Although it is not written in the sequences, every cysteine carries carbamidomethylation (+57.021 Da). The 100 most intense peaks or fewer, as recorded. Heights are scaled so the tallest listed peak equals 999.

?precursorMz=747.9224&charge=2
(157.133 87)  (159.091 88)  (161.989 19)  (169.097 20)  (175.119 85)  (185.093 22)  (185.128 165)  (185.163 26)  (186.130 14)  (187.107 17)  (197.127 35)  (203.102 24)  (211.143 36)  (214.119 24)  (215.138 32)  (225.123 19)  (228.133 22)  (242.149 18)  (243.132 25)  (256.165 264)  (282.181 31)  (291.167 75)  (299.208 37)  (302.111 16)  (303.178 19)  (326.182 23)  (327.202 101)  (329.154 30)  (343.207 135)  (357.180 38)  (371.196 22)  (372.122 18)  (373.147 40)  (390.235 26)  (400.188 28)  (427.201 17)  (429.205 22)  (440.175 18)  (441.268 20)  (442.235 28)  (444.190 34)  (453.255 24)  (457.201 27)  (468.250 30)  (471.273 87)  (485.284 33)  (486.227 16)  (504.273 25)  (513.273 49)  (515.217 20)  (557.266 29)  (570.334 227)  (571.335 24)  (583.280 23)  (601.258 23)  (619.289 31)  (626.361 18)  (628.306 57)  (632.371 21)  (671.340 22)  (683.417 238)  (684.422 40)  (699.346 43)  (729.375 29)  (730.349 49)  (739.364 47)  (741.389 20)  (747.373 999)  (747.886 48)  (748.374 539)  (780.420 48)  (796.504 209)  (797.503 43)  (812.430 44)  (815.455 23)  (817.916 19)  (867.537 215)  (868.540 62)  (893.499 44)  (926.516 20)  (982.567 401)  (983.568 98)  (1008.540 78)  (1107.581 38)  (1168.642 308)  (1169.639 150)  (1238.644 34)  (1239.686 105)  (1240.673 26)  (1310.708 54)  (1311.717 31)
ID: LAAAWDALIVQPAR
Conf.: 99%
Other candidates: none close
Calculated mass: 1493.8354 Da; Precursor mass error: -3.5 ppm; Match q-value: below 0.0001; Protein: ADP-dependent glucokinase (Adpgk, G3HEJ5); Residues: 57-70; Taxon: Cricetulus griseus; Measured neutral mass: 1493.830 Da; Order not shown by the fragments: L1-A2, P12-A13
Ions assigned:
y1: 175.119
y3: 343.207
y4: 471.273
y5: 570.334
y6: 683.417
y7: 796.504
y8: 867.537
y9: 982.567
y10: 1168.642
y11: 1239.686
y12: 1310.708
b2: 185.128
b3: 256.165
b4: 327.202
b5: 513.273
b6: 628.306
b7: 699.346
b8: 812.430
y3-NH3: 326.182
y4-H2O: 453.255
y7-NH3++: 390.235
a2: 157.133
a4: 299.208
a5: 485.284
PA internal: 169.097
AAA internal: 214.119
VQ internal: 228.133
WD internal: 302.111
AWD internal: 373.147
AAWD internal: 444.190
immonium W: 159.091
b2 13C: 186.130
y5 13C: 571.335
y6 13C: 684.422
y7 13C: 797.503
y8 13C: 868.540
y9 13C: 983.568
y10 13C: 1169.639
y12 13C: 1311.717

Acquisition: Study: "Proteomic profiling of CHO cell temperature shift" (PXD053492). Source organism: Cricetulus griseus. Recorded for this sample: strain: CHO-K1 (monoclonal antibody producing); material: cells; medium: SFM-II; treatment: temperature shift to 31 °C. The sample was digested using trypsin. Instrument: Orbitrap Eclipse, HCD.